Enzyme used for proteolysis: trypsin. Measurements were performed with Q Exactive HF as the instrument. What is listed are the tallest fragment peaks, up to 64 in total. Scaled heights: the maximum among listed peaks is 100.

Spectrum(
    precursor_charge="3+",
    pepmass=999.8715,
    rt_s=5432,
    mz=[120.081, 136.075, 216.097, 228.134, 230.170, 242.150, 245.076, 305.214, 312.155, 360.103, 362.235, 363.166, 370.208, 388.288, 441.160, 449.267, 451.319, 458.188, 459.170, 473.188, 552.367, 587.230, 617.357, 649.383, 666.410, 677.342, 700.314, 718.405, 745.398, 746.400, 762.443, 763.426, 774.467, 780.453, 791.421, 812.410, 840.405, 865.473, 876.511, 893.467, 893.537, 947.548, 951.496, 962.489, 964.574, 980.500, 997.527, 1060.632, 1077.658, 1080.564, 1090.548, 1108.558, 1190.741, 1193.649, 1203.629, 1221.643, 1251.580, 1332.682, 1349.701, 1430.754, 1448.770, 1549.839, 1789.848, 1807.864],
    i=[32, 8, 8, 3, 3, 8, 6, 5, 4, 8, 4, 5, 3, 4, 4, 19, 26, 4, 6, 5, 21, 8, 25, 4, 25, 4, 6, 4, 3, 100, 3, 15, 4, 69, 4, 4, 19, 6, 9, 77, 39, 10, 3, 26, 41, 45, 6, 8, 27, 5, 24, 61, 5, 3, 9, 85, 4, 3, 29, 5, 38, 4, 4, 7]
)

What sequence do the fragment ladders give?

From precursor m/z 999.8715 and charge 3+, the neutral mass comes to 2996.593 Da.

From a start of water plus a proton (19.018), the y ions read from the C-terminal end:
y1 451.319: +432.301 = K(+304.21)
y2 552.367: +101.048 = T
y3 666.410: +114.043 = N
y4 780.453: +114.043 = N
y5 893.537: +113.084 = L/I
y6 964.574: +71.037 = A
y7 1077.658: +113.084 = L/I
y8 1190.741: +113.083 = L/I
y ion 1549.839: +359.098 = a stretch that the mass alone does not identify
Taking the last y ion from MH+ leaves 1447.76 = a stretch that the mass alone does not identify

b fragments, read from the N-terminus, starting with one proton (1.007):
b1 362.235: +361.228 = G with the terminal +304.21
b2 449.267: +87.032 = S
b4 617.357: +168.090 = possibly A + P (order not shown)
b5 746.400: +129.043 = E
b6 893.467: +147.067 = F
b7 980.500: +87.033 = S
b8 1108.558: +128.058 = Q
b9 1221.643: +113.085 = L/I
b10 1349.701: +128.058 = Q
b11 1448.770: +99.069 = V
b ion 1807.864: +359.094 = a stretch that the mass alone does not identify

Combined: [+304.2071]-GS[168.090 Da]EFSQLQV[359.094 Da]LLALNNTK[+304.2071]. These steps give only the mass of each gap. Read L as L or I.

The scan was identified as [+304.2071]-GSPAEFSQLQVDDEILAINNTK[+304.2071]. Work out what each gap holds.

- PA: calculated 168.090, observed 168.090
- DDE: calculated 359.096, observed 359.094
The whole peptide comes to 2996.595 Da, against 2996.593 measured.

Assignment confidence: 0.99
Labelled peaks: Imm-F = 120.081; internal SQ = 216.097; internal QV = 228.134; internal QL = 242.150; internal DE = 245.076; whole tag = 305.214; internal DDE = 360.103; b1 = 362.235; internal FSQ = 363.166; internal QLQ = 370.208; b2 = 449.267; y1 = 451.319; internal QVDD = 458.188; internal VDDE = 459.170; internal DDEI = 473.188; y2 = 552.367; b4 = 617.357; y3-NH3 = 649.383; y3 = 666.410; a5 = 718.405; b5 = 746.400; y4-H2O = 762.443; y4-NH3 = 763.426; y4 = 780.453; a6 = 865.473; y5-NH3 = 876.511; b6 = 893.467; y5 = 893.537; y6-NH3 = 947.548; b7-H2O = 962.489; y6 = 964.574; b7 = 980.500; y7-NH3 = 1060.632; y7 = 1077.658; a8 = 1080.564; b8-H2O = 1090.548; b8 = 1108.558; y8 = 1190.741; a9 = 1193.649; b9-H2O = 1203.629; b9 = 1221.643; b10-NH3 = 1332.682; b10 = 1349.701; b11-H2O = 1430.754; b11 = 1448.770; y11 = 1549.839; b14-H2O = 1789.848; b14 = 1807.864